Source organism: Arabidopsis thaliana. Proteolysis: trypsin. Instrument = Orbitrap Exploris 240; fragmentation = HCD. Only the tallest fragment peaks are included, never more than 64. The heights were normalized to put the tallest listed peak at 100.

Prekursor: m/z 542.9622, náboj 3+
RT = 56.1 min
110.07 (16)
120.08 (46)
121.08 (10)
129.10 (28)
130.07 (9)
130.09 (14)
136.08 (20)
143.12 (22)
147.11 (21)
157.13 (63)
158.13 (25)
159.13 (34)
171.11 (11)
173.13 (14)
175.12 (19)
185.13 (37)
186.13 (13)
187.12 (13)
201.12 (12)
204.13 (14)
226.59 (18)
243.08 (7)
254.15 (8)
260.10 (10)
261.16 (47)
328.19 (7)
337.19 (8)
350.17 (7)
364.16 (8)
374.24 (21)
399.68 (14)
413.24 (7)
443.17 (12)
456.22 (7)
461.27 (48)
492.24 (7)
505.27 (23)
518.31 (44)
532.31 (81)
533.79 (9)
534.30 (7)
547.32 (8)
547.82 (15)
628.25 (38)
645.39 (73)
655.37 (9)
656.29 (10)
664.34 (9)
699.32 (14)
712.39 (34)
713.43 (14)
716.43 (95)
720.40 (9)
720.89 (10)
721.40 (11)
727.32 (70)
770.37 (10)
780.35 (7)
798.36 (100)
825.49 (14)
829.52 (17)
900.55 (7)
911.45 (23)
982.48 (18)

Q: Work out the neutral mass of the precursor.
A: Using (m/z − 1.00728) × 3, the mass is 1625.865 Da.

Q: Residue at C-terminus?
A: The residue is lysine (K).

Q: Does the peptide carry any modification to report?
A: Yes: carbamidomethylation on C5.

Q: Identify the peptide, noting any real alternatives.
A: APGGC[+57.0215]AGGVAIALASLGGK [very strong, 98%]

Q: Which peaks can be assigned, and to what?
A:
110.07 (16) [unassigned]
120.08 (46) [unassigned]
121.08 (10) [unassigned]
129.10 (28) [y1-H2O]
130.07 (9) [unassigned]
130.09 (14) [y1-NH3]
136.08 (20) [unassigned]
143.12 (22) [int VA-CO]
147.11 (21) [y1]
157.13 (63) [int AI-CO]
158.13 (25) [unassigned]
159.13 (34) [unassigned]
171.11 (11) [int VA]
173.13 (14) [int SL-CO]
175.12 (19) [unassigned]
185.13 (37) [int AI]
186.13 (13) [y2-H2O]
187.12 (13) [unassigned]
201.12 (12) [int SL]
204.13 (14) [y2]
226.59 (18) [unassigned]
243.08 (7) [unassigned]
254.15 (8) [unassigned]
260.10 (10) [unassigned]
261.16 (47) [y3]
328.19 (7) [unassigned]
337.19 (8) [unassigned]
350.17 (7) [unassigned]
364.16 (8) [unassigned]
374.24 (21) [y4]
399.68 (14) [unassigned]
413.24 (7) [unassigned]
443.17 (12) [b5]
456.22 (7) [unassigned]
461.27 (48) [y5]
492.24 (7) [unassigned]
505.27 (23) [unassigned]
518.31 (44) [unassigned]
532.31 (81) [y6]
533.79 (9) [unassigned]
534.30 (7) [unassigned]
547.32 (8) [unassigned]
547.82 (15) [unassigned]
628.25 (38) [b8]
645.39 (73) [y7]
655.37 (9) [unassigned]
656.29 (10) [unassigned]
664.34 (9) [unassigned]
699.32 (14) [a9]
712.39 (34) [unassigned]
713.43 (14) [unassigned]
716.43 (95) [y8]
720.40 (9) [unassigned]
720.89 (10) [y17-H2O(2+)]
721.40 (11) [unassigned]
727.32 (70) [b9]
770.37 (10) [unassigned]
780.35 (7) [b10-H2O]
798.36 (100) [b10]
825.49 (14) [unassigned]
829.52 (17) [y9]
900.55 (7) [y10]
911.45 (23) [b11]
982.48 (18) [b12]

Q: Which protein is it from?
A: Fructokinase-like 2, chloroplastic (FLN2, F4I0K2), residues 249 to 267; number of other genes with the same peptide: 3.

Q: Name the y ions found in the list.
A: y1, y2, y3, y4, y5, y6, y7, y8, y9 and y10.

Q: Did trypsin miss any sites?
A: No missed cleavages.

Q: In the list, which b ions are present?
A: b5, b8, b9, b10, b11 and b12.